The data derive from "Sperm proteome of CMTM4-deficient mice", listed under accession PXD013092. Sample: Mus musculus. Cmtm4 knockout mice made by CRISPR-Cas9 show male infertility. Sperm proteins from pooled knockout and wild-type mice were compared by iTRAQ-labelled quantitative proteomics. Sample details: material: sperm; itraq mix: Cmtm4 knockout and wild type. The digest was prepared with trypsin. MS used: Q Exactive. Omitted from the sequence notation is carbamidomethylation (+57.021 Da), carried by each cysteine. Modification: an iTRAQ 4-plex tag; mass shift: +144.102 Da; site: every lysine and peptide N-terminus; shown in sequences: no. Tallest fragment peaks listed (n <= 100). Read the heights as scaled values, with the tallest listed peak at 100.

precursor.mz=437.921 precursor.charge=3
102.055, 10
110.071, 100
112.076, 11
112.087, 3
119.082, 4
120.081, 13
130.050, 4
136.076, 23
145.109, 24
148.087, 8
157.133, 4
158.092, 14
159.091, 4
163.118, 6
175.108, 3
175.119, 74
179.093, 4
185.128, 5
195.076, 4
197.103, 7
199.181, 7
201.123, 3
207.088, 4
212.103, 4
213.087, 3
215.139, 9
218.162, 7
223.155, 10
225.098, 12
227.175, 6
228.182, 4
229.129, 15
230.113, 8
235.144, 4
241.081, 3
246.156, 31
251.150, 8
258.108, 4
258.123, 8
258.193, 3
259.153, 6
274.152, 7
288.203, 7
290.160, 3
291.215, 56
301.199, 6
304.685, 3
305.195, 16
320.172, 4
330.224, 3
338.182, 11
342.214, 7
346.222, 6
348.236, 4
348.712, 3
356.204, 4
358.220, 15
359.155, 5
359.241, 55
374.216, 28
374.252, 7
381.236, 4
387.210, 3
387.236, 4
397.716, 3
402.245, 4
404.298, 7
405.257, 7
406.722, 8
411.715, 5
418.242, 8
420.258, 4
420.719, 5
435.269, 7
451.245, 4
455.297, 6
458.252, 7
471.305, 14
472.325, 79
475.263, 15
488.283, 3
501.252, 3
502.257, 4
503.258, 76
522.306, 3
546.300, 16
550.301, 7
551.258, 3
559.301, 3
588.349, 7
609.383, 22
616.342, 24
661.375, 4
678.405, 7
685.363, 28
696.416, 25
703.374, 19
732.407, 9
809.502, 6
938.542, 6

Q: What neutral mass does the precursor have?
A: The m/z less the proton mass (1.00728), all multiplied by 3, is 1310.741 Da.

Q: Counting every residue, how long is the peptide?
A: 10 residues.

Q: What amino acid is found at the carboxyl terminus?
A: Arginine [R].

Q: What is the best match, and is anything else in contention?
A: TQEISHLLAR
Confidence: 0.99

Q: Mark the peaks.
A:
H immonium: 110.071
y4: 472.325
b3: 503.258
y1: 175.119
y3: 359.241
b1: 246.156
b5-H2O: 685.363
b2: 374.216
y6: 696.416
tag ion: 145.109
b4: 616.342
y5: 609.383
b5: 703.374
y5++: 305.195
a3: 475.263
y2-NH3: 229.129
y1-NH3: 158.092
internal-SH: 225.098
internal-ISH: 338.182
E immonium: 102.055
internal-HL-CO: 223.155
internal-QE-CO: 230.113
internal-HL: 251.150
a1: 218.162
y7++: 405.257
y6-H2O: 678.405
internal-LL-CO: 199.181
y3-NH3: 342.214
internal-SH-CO: 197.103
internal-HLLA: 435.269
a4: 588.349
a2: 346.222
y4-NH3: 455.297
y8: 938.542
internal-LL: 227.175
y7: 809.502
b6-H2O++: 411.715
b6++: 420.719
internal-LA: 185.128
internal-QE: 258.108
internal-SH-H2O: 207.088
b2-H2O: 356.204
internal-ISH-H2O: 320.172
internal-LA-CO: 157.133
y6++: 348.712
R-NH3 immonium: 112.087
internal-IS: 201.123

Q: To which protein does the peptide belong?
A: Deleted in lung and esophageal cancer protein 1 homolog (Dlec1, Q8BLA1), residues 89 to 98.

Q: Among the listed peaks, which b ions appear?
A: b1, b2, b3, b4, b5 and b6.

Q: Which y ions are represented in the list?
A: y1, y3, y4, y5, y6, y7 and y8.

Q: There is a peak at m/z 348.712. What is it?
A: m/z 348.712 corresponds to y6++, i.e. the last 6 residues (SHLLAR), charge 2+.